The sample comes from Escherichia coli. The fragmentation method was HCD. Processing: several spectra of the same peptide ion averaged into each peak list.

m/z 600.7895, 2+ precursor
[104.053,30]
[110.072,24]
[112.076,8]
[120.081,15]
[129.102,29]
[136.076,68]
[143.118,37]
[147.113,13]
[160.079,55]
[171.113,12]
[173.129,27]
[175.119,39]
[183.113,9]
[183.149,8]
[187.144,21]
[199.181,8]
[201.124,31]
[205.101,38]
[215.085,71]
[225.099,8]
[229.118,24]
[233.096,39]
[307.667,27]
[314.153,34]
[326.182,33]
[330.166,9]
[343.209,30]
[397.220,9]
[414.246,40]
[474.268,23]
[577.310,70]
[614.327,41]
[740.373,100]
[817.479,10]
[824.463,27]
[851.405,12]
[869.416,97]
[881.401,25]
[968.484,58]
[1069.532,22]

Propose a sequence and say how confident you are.
MTVEYYAPAR
Match confidence: high, 99%
Other possibilities: none

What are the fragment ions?
immonium M 104.053
immonium Y 136.076
TV-CO internal 173.129
y1 175.119
TV-H2O internal 183.113
TV internal 201.124
a2 205.101
b2-H2O 215.085
VE internal 229.118
b2 233.096
b3-H2O 314.153
y3-NH3 326.182
TVE internal 330.166
y3 343.209
y4-NH3 397.220
y4 414.246
y5 577.310
y6 740.373
y7-H2O 851.405
y7 869.416
y8 968.484
y9 1069.532

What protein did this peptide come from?
Acyl-CoA thioester hydrolase YbgC (ybgC, P0A8Z3), residues 62 to 71.

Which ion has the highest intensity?
The peak at m/z 740.373 is the ion y6, which here means the last 6 residues (YYAPAR), charge 1+.